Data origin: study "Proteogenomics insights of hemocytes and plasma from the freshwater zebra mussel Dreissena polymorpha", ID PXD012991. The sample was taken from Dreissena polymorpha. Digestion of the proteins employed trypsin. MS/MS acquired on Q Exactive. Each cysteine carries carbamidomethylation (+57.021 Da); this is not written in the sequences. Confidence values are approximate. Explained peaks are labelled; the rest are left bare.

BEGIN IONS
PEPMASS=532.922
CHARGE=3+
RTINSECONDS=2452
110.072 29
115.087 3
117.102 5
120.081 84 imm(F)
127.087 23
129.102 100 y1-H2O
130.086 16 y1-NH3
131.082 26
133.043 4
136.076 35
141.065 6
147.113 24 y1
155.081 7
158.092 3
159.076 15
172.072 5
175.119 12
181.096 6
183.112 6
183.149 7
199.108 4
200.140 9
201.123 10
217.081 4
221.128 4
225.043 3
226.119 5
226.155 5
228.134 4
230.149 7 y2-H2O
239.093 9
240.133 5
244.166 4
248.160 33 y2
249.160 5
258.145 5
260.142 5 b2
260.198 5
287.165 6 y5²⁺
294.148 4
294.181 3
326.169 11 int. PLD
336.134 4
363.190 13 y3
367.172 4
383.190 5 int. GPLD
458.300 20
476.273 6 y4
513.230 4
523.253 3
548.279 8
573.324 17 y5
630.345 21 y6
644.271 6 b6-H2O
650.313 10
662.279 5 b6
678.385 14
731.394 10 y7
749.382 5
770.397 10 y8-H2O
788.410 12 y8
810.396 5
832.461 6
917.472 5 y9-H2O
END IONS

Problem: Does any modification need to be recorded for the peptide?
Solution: The answer is no.

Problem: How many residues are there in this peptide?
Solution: It contains 15 residues.

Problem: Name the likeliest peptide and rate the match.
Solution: MKEDGTFGTGPLDTK, firm, 99%

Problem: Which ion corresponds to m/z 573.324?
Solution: The signal at m/z 573.324 is annotated y5: the last 5 residues (PLDTK), charge 1+.